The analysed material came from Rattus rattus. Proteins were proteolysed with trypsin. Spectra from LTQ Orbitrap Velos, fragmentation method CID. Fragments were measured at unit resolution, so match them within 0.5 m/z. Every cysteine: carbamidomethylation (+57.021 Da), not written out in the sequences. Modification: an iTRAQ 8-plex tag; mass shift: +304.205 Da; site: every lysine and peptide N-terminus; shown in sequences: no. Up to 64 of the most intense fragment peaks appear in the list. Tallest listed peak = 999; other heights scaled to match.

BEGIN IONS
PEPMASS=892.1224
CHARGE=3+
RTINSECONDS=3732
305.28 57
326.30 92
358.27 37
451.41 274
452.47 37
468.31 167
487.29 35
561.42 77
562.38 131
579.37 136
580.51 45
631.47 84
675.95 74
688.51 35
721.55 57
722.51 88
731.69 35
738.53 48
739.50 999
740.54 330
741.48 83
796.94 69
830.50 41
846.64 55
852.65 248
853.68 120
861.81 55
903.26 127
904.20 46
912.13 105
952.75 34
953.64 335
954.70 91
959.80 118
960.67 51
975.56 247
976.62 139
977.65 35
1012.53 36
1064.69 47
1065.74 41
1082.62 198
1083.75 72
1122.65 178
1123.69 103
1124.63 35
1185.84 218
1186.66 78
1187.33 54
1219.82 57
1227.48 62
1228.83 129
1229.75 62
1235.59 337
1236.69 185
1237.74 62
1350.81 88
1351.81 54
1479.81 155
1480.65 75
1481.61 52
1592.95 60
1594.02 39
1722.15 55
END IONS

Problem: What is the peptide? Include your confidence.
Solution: YYGGTEFIDELETLCQK, probability 0.99

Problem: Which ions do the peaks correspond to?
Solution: y(1) = 451.41 | y(1) M+1 = 452.47 | b(1) = 468.31 | y(2)-H2O = 561.42 | y(2) = 579.37 | y(2) M+1 = 580.51 | b(2) = 631.47 | b(9)++ = 675.95 | b(3) = 688.51 | y(3)-H2O = 721.55 | y(3)-NH3 = 722.51 | y(3) = 739.50 | b(11)++ = 796.94 | b(5) = 846.64 | y(4) = 852.65 | y(4) M+1 = 853.68 | b(13)-H2O++ = 903.26 | b(13)++ = 912.13 | y(5) = 953.64 | y(5) M+1 = 954.70 | b(14)-H2O++ = 959.80 | b(6) = 975.56 | b(6) M+1 = 976.62 | y(6)-H2O = 1064.69 | y(6) = 1082.62 | y(6) M+1 = 1083.75 | b(7) = 1122.65 | b(7) M+1 = 1123.69 | b(8) = 1235.59 | b(8) M+1 = 1236.69 | b(9) = 1350.81 | b(9) M+1 = 1351.81 | b(10) = 1479.81 | b(10) M+1 = 1480.65 | b(11) = 1592.95 | b(11) M+1 = 1594.02

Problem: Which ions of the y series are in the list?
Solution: y1, y2, y3, y4, y5 and y6.

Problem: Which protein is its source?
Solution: Serine hydroxymethyltransferase (Shmt1, Q6TXG7, Rattus norvegicus), residues 279 to 295.